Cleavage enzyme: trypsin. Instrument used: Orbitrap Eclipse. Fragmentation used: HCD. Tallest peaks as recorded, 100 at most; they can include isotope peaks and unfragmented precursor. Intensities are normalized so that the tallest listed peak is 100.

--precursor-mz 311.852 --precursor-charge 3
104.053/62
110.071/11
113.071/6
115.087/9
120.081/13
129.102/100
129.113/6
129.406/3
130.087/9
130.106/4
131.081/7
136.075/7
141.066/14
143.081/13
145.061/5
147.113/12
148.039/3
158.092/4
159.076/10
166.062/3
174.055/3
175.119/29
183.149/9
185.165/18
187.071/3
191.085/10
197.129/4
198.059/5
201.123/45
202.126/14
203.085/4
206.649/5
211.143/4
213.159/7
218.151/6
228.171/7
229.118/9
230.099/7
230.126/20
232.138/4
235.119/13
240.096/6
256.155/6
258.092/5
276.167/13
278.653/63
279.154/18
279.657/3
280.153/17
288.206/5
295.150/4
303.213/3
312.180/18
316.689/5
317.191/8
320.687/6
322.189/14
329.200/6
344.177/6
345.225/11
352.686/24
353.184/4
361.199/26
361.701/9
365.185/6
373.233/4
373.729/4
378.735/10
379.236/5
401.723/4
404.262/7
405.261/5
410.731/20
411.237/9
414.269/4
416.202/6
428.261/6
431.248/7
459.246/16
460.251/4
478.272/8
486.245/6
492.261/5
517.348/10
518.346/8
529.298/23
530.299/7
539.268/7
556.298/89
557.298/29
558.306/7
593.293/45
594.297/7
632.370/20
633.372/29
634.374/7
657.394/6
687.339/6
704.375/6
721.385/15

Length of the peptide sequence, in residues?
It contains 8 residues.

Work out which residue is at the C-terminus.
Lysine (K).

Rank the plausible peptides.
* IVKDLM[+15.9949]AK 99%

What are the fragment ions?
104.053  imm M
129.102  y1-H2O
130.087  y1-NH3
147.113  y1
185.165  a2
201.123  y2-NH3
202.126  y2-NH3 iso1
213.159  b2
218.151  y2
329.200  y6-CH4SO²⁺
352.686  y6-NH3²⁺
353.184  y6-NH3²⁺ iso1
361.199  y6²⁺
361.701  y6²⁺ iso1
365.185  y3
378.735  y7-CH4SO²⁺
379.236  y7-CH4SO²⁺ iso1
401.723  y7-H2O²⁺
410.731  y7²⁺
411.237  y7²⁺ iso1
414.269  y4-CH4SO
478.272  y4
529.298  y5-CH4SO
530.299  y5-CH4SO iso1
593.293  y5
594.297  y5 iso1
657.394  y6-CH4SO
704.375  y6-NH3
721.385  y6

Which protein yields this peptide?
Phosphoglycerate kinase 1 (PGK1, P50310), residues 265 to 272 (shared; other genes: 5).